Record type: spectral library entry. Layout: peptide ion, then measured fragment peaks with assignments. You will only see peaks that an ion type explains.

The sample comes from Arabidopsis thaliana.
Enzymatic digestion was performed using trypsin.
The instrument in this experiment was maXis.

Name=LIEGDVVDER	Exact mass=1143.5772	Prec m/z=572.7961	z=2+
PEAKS
227.176 / 18 = b2
284.088 / 6 = int. EGD-H2O
302.098 / 9 = int. EGD
304.161 / 87 = y2
358.163 / 13 = y6-NH3²⁺
402.160 / 13 = y3-NH3
419.186 / 11 = y3
518.256 / 20 = y4
617.325 / 45 = y5
732.354 / 10 = y6
789.373 / 55 = y7
900.405 / 18 = y8-H2O
918.417 / 100 = y8
1031.501 / 17 = y9
Confidence: confident

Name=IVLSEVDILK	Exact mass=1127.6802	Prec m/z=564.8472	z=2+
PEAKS
213.159 / 47 = b2
260.197 / 22 = y2
312.156 / 13 = int. LSE-H2O
316.152 / 26 = int. SEV
326.133 / 30 = int. EVD-H2O
328.186 / 19 = int. VDI
330.165 / 27 = int. LSE
342.200 / 20 = int. DIL
344.144 / 21 = int. EVD
373.280 / 24 = y3
429.234 / 23 = int. VLSE
431.177 / 100 = int. SEVD
441.267 / 14 = int. VDIL
488.306 / 60 = y4
587.374 / 37 = y5
698.413 / 14 = y6-H2O
716.413 / 20 = y6
803.450 / 86 = y7
916.534 / 82 = y8
Confidence: confident